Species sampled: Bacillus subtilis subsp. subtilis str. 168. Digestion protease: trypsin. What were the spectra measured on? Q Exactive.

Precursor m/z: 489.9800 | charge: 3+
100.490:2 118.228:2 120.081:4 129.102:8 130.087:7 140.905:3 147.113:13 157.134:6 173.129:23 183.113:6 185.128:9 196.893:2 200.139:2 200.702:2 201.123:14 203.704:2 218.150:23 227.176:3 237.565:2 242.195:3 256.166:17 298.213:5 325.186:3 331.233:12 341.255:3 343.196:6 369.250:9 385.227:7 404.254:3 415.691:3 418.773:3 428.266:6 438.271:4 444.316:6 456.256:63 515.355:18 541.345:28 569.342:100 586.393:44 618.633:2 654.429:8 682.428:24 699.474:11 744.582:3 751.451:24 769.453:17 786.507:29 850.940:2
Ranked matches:
1. RDIAILSLAALLAK (secure)
Modified residues: none; Precursor mass error: -0.2 ppm; Bonds covered: 10 of 13; Protein: Uncharacterized protein YeaC (yeaC, P94474); Precursor neutral mass: 1466.918 Da; Residues the ladder does not order: R1-A4
Explained peaks:
m/z 129.102: y1-H2O+
m/z 130.087: y1-NH3+
m/z 147.113: y1+
m/z 157.134: int IA-CO
m/z 185.128: int IA
m/z 200.139: y2-H2O+
m/z 201.123: y2-NH3+
m/z 218.150: y2+
m/z 227.176: int IL
m/z 256.166: int LAA
m/z 298.213: int IAI
m/z 331.233: y3+
m/z 343.196: int SLAA
m/z 369.250: int LAAL
m/z 444.316: y4+
m/z 456.256: b4+
m/z 515.355: y5+
m/z 541.345: a5+
m/z 569.342: b5+
m/z 586.393: y6+
m/z 654.429: a6+
m/z 682.428: b6+
m/z 699.474: y7+
m/z 751.451: b7-H2O+
m/z 769.453: b7+
m/z 786.507: y8+